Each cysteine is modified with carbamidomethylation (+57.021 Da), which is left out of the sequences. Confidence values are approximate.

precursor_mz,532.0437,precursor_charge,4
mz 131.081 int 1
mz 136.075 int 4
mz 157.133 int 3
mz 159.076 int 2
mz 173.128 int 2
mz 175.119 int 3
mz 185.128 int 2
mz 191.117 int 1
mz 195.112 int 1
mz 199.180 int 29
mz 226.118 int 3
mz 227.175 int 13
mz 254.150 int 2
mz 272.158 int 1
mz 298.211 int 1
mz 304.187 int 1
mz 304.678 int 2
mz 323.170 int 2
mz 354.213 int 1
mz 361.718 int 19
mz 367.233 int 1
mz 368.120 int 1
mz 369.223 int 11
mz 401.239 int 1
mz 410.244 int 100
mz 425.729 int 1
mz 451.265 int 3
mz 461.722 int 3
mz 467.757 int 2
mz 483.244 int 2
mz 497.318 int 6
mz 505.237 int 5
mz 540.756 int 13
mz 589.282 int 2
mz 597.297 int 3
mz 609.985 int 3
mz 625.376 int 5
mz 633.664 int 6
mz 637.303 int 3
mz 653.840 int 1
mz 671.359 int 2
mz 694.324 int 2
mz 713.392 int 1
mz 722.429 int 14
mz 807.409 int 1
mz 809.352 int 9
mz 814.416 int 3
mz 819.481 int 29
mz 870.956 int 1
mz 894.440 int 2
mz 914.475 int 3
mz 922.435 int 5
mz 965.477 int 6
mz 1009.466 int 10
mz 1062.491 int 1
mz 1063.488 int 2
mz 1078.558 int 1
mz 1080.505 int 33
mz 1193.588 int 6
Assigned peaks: y1 +R = 175.119 | y3 +PP = 369.223 | y4 +K = 497.318 | y5 +Q = 625.376 | y6 +P = 722.429 | y6++ = 361.718 | y7 +P = 819.481 | y7++ = 410.244 | y8++ +D = 467.757 | y14++ = 814.416 | y15++ +L = 870.956 | y16++ +S = 914.475 | y16+++ = 609.985 | y17+++ +A = 633.664 | y18+++ +L = 671.359 | b2 +IL = 227.175 | b3 +A = 298.211 | b12++ = 653.840 | y5-NH3++ = 304.678 | b4-H2O = 367.233 | a2 = 199.180 | int AS-CO = 131.081 | int LA-CO = 157.133 | int AS = 159.076 | int LA = 185.128 | int PP = 195.112 | int PQ = 226.118 | int LAS-H2O = 254.150 | int LAS = 272.158 | int PPQ = 323.170 | int PQK = 354.213 | int HDD = 368.120 | int PPQK = 451.265
Peptide: ILASLGDRLHDDPPQKPPR
Match probability: 0.99
Could also be: nothing close
Chemical formula: C93H153N29O28; Explained intensity: 70%; Protein match: Ankyrin repeat and sterile alpha motif domain-containing protein 1B (Anks1b, Q8BIZ1); Protein positions: 938-956; Taxon: Mus musculus; Neutral mass: 2124.146 Da; Residues the ladder does not order: G6-D11

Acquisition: The sample under study is from Mus musculus. Enzymatic digestion was performed using trypsin. Acquisition: HCD on LTQ.